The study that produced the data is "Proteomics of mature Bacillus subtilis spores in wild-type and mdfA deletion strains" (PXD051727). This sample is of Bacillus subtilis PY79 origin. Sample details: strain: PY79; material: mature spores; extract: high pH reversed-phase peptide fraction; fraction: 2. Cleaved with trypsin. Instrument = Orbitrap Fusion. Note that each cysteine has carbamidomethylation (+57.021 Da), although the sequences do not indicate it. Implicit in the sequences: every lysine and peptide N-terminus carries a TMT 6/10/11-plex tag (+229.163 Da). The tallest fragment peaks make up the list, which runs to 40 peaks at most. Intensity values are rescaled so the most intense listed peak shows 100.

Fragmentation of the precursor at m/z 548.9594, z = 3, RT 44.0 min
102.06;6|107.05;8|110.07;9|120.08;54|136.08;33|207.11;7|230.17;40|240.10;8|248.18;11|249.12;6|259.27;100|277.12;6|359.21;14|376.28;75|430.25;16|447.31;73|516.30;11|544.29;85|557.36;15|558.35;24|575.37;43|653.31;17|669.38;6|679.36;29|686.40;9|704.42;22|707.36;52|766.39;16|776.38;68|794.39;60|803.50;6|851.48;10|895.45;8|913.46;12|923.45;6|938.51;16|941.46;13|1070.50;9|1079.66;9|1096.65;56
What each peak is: 102.06: imm E | 120.08: imm F | 136.08: imm Y | 230.17: tag ion | 249.12: internal-FE-CO | 277.12: internal-FE | 359.21: b1 | 376.28: y1 | 430.25: b2 | 447.31: y2 | 516.30: a3 | 544.29: b3 | 557.36: y3-H2O | 558.35: y3-NH3 | 575.37: y3 | 679.36: a4 | 686.40: y4-H2O | 704.42: y4 | 707.36: b4 | 766.39: a5 | 776.38: b5-H2O | 794.39: b5 | 851.48: y5 | 913.46: a6 | 923.45: b6-H2O | 938.51: y6 | 941.46: b6 | 1070.50: b7
Shortlist:
  EANYSFEQAK 0.99
Mass error: +0.2 ppm; Source protein: Probable cytosol aminopeptidase (pepA, O32106); Location: 77-86; Species: Bacillus subtilis